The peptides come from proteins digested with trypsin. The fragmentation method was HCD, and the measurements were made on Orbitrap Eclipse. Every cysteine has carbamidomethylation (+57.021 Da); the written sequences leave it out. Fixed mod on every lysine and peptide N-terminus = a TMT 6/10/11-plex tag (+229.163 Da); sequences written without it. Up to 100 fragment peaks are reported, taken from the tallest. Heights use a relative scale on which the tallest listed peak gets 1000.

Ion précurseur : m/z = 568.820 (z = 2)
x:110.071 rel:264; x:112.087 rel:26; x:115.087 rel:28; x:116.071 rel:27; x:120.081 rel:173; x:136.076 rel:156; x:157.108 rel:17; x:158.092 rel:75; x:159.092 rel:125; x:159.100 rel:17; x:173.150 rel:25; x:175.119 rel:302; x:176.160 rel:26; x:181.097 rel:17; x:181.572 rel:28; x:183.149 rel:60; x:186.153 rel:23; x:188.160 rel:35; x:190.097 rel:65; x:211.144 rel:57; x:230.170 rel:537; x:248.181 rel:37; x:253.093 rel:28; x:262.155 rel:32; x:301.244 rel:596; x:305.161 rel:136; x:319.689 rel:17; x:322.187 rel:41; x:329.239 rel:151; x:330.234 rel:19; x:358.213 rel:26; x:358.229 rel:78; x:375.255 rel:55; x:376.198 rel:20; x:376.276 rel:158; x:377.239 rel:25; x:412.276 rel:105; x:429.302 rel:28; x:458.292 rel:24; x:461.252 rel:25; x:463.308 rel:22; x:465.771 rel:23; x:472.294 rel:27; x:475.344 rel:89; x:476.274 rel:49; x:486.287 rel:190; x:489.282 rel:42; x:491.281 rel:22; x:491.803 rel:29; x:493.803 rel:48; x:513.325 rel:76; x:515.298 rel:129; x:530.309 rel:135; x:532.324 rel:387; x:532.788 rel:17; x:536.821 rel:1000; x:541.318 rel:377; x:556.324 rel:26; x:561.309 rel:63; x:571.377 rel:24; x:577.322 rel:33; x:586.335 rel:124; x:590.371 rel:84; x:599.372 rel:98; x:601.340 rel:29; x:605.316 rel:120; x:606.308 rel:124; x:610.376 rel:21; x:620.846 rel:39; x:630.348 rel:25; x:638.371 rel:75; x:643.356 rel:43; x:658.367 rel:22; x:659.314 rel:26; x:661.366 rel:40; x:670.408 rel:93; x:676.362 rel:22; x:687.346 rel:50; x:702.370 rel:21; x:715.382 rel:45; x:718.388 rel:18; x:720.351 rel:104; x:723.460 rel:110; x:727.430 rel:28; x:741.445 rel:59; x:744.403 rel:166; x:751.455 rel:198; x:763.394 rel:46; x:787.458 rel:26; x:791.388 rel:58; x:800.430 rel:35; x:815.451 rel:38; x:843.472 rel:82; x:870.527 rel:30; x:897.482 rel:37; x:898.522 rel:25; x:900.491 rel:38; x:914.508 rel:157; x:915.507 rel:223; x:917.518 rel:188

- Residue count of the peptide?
  Residues: 7.

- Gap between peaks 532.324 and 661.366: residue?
  Taking the difference yields 129.042, in agreement with glutamate (E), residue mass 129.043.

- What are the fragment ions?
  * 536.821 = precursor-CH4SO 2+
* 301.244 = a1
* 230.170 = whole tag
* 532.324 = y4
* 541.318 = b3-CH4SO
* 175.119 = y1
* 751.455 = b5-CH4SO
* 120.081 = imm. F
* 744.403 = y6-CH4SO
* 329.239 = b1
* 305.161 = y2-NH3
* 515.298 = y4-NH3
* 605.316 = b3
* 412.276 = b2-CH4SO
* 638.371 = b4-CH4SO
* 158.092 = y1-NH3
* 476.274 = b2
* 643.356 = y5-H2O
* 322.187 = y2
* 661.366 = y5
* 815.451 = b5
* 577.322 = a3
* 112.087 = imm. R-NH3
* 787.458 = a5
* 358.213 = int(PLF)
* 898.522 = b6-CH4SO
* 702.370 = b4
* 157.108 = y1-H2O

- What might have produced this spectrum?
  1. VM(ox)EPLFR [near certain]
Likely also present: FNDNAWHDVK (3+, m/z 568.63): y1 376.276, y2 475.344, b2 491.281, y3 590.371, b3 606.308, b4 720.351, y4 727.430, b5 791.388